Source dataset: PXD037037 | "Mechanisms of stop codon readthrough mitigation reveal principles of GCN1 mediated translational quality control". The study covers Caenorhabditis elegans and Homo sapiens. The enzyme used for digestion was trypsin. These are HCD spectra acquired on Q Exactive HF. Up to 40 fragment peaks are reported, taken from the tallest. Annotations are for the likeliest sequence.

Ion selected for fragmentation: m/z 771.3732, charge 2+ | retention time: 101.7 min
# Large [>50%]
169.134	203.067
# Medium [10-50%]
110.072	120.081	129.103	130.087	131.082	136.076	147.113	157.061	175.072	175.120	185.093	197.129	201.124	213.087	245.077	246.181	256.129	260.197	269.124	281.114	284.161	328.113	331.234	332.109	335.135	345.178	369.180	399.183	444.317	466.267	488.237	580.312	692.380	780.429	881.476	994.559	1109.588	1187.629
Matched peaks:
147.113 y1
246.181 y2
466.267 y4
580.312 y5
780.429 y7
881.476 y8
994.559 y9
1109.588 y10
203.067 b2
332.109 b3
129.103 y1-H2O
130.087 y1-NH3
175.072 a2
335.135 internal NGY
136.076 Imm-Y
Hits:
* SDETDLTSLNGYVK [very high]
Molecular formula: C65H104N16O27; Monoisotopic mass: 1540.7257 Da; Share of listed intensity explained: 40%; Bonds covered: 10 of 13; Measured neutral mass: 1540.732 Da
Likely interfering peptide: SAPVSDQDNAILALK/2 at m/z 771.41, with b3 256.129, y2 260.197, y3 331.234, y4 444.317, y11 1187.629